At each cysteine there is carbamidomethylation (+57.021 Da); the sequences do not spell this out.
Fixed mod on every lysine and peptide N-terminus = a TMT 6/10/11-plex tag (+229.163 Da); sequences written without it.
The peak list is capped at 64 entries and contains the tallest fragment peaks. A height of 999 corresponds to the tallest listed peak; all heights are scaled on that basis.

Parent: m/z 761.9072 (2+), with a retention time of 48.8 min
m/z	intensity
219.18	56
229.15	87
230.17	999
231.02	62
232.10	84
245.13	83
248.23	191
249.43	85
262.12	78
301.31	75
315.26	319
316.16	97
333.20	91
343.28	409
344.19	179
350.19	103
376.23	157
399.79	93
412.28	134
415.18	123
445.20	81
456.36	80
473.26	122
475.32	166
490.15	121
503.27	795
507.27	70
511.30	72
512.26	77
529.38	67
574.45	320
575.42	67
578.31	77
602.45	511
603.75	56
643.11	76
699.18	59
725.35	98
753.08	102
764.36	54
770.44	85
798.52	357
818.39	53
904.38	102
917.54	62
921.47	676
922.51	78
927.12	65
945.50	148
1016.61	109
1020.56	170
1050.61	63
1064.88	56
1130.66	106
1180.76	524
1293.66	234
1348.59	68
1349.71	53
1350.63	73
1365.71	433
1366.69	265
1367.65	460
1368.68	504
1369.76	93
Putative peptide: LCVPVFANMSR [confident, 99%]
Calculated mass: 1521.7999 Da
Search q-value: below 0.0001
Organism: Mus musculus
Neutral mass: 1521.800 Da
Order not fixed by the main ion series: P4-V5
Identified fragments: 245.13 y2-17; 262.12 y2; 315.26 a1; 343.28 b1; 376.23 y3-17; 475.32 a2; 490.15 y4-17; 503.27 b2; 507.27 y4; 574.45 a3; 578.31 y5; 602.45 b3; 725.35 y6; 753.08 p-18^2; 798.52 b5; 904.38 y8-17; 917.54 a6; 921.47 y8; 922.51 y8 iso1; 945.50 b6; 1016.61 b7; 1020.56 y9; 1130.66 b8; 1180.76 y10; 1348.59 b10; 1349.71 b10 iso1

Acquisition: The sample originates from Mus musculus. The protease used was trypsin. Acquisition instrument: Orbitrap Eclipse. MS2 resolution: low (0.5 m/z tolerance).